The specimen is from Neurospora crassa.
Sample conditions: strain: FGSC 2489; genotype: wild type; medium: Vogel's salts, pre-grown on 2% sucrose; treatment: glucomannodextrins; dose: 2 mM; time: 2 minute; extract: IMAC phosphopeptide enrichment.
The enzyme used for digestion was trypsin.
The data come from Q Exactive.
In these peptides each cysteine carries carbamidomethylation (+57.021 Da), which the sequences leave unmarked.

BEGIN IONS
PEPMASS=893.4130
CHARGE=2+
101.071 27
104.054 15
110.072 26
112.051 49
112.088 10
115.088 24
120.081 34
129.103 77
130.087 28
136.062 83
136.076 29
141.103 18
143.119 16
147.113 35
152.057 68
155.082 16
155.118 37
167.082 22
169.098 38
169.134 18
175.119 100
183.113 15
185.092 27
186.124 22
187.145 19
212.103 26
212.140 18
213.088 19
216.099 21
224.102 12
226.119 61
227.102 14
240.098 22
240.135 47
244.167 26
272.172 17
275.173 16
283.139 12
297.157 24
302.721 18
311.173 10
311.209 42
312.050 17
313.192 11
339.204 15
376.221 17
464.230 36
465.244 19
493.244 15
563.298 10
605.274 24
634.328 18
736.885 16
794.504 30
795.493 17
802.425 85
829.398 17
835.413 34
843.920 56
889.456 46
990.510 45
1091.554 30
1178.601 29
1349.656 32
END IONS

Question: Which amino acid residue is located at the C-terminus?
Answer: Residue: arginine (R).

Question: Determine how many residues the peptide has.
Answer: A total of 18 residues.

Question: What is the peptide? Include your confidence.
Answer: VGS(ph)IGNSTTSPAAVSAMR (prob. 98%)

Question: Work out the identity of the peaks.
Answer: 175.119 y1, 464.230 y4, 563.298 y5, 634.328 y6, 802.425 y8, 889.456 y9, 990.510 y10, 1091.554 y11, 1349.656 y14, 226.119 b3-H3PO4, 339.204 b4-H3PO4, 129.103 a2, 240.135 internal PAA, 104.054 immonium M, 112.088 immonium R-NH3

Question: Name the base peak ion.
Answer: It is y1 at m/z 175.119: the last residue (R), charge 1+.

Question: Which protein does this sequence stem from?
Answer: protein-tyrosine-phosphatase (NCU03246, Q7SCM5), residues 632 to 649.

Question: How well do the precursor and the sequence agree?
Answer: -0.8 ppm, based on a calculated m/z of 893.4137.

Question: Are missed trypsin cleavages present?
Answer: The peptide contains none.